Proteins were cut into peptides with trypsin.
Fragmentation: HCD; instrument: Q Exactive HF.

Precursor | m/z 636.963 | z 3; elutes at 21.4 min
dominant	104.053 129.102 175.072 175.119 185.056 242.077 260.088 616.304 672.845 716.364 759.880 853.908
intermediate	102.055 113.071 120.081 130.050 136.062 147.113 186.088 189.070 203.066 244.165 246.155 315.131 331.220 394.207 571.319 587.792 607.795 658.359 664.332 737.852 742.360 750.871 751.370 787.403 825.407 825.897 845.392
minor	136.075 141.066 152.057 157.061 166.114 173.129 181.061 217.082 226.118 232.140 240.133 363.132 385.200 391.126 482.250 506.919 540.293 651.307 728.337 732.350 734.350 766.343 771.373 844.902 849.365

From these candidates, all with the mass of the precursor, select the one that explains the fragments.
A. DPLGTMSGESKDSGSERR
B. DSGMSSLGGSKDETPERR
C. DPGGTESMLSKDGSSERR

DSGMSSLGGSKDETPERR, choice B. The b and y ions that match come to 3 for A, 16 for B and 3 for C.

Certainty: 99%
Explained peaks: 175.12 -> y(1) | 331.22 -> y(2) | 166.11 -> y(2)^2 | 658.36 -> y(5) | 787.40 -> y(6) | 394.21 -> y(6)^2 | 587.79 -> y(10)^2 | 616.30 -> y(11)^2 | 672.85 -> y(12)^2 | 716.36 -> y(13)^2 | 759.88 -> y(14)^2 | 825.41 -> y(15)^2 | 853.91 -> y(16)^2 | 203.07 -> b(2) | 260.09 -> b(3) | 391.13 -> b(4) | 540.29 -> y(4)-NH3 | 385.20 -> y(6)-H2O^2 | 607.80 -> y(11)-NH3^2 | 664.33 -> y(12)-NH3^2 | 750.87 -> y(14)-H2O^2 | 751.37 -> y(14)-NH3^2 | 844.90 -> y(16)-H2O^2 | 845.39 -> y(16)-NH3^2 | 185.06 -> b(2)-H2O | 242.08 -> b(3)-H2O | 175.07 -> a(2) | 363.13 -> a(4) | 189.07 -> GM internal | 102.06 -> imm(E) | 104.05 -> imm(M)